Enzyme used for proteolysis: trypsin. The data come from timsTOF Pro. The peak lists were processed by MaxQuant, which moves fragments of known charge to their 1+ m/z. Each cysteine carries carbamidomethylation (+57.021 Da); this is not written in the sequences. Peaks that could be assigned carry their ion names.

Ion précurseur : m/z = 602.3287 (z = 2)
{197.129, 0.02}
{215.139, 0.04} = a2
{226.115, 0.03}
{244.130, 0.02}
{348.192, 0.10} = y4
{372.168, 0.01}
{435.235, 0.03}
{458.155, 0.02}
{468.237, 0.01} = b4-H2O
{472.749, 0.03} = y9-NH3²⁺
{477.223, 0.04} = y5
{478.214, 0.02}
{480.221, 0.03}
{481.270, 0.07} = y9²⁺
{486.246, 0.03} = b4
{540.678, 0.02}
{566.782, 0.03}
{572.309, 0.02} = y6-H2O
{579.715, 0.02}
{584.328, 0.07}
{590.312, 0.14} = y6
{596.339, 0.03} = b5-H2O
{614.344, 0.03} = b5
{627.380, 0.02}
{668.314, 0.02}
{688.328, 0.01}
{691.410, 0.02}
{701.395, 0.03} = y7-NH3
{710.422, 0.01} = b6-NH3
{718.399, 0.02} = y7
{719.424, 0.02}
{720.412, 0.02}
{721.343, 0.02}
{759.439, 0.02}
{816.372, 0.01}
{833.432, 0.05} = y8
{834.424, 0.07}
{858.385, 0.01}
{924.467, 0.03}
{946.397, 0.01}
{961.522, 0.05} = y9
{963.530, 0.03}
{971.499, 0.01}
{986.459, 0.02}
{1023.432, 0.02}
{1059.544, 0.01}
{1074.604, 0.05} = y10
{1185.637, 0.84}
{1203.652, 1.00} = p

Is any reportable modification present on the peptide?
No.

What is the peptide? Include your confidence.
- EIKDKLEGGSK 99%

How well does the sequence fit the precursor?
The mass error is -6.5 ppm, as the calculated m/z is 602.3326.

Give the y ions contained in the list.
y4, y5, y6, y7, y8, y9 and y10.

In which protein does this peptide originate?
A-kinase anchor protein 4 (Akap4, Q60662), residues 235 to 245.

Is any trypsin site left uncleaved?
Missed cleavages: 2; C-terminal to K3 and K5.